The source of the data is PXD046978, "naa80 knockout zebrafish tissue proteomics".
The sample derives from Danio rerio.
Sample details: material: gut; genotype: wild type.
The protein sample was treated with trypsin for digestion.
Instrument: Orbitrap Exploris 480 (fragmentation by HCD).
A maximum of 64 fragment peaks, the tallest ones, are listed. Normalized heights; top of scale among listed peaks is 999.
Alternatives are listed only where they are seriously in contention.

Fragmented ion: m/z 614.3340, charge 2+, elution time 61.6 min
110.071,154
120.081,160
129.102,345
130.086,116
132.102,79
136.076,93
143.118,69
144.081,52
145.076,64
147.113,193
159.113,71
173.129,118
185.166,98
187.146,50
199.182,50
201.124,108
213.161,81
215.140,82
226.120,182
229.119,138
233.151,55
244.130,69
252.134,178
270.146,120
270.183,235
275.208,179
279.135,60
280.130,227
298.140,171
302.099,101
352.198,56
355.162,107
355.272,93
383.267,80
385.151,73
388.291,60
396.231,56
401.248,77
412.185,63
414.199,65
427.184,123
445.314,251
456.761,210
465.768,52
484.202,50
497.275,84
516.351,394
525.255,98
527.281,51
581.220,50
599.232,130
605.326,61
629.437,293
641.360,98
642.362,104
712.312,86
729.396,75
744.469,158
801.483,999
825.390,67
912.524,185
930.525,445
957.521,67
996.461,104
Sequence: (pyro)-QSVEGDIAGLKK (prob. 99%)
Modifications: cyclisation to pyroglutamate on the N-terminus | Elemental formula: C53H90N14O19 | Precursor mass error: +2.3 ppm | Bonds covered: 9 of 11 | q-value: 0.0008 | Source protein: Keratin, type I cytoskeletal 18b (krt18b, Q6PHE4) | Protein positions: 184-195 | Organism: Danio rerio | Stretches of unproven order: Q1-V3
Peak annotations: [(129.102, "y1-H2O+"), (130.086, "y1-NH3+"), (147.113, "y1+"), (201.124, "internal VE-CO"), (229.119, "internal VE"), (270.146, "a3+"), (275.208, "y2+"), (280.130, "b3-H2O+"), (298.140, "b3+"), (302.099, "internal EGD"), (388.291, "y3+"), (401.248, "y8++"), (427.184, "b4+"), (445.314, "y4+"), (456.761, "y9-H2O++"), (465.768, "y9++"), (484.202, "b5+"), (516.351, "y5+"), (581.220, "b6-H2O+"), (599.232, "b6+"), (605.326, "p-H2O++"), (629.437, "y6+"), (712.312, "b7+"), (744.469, "y7+"), (801.483, "y8+"), (912.524, "y9-H2O+"), (930.525, "y9+")]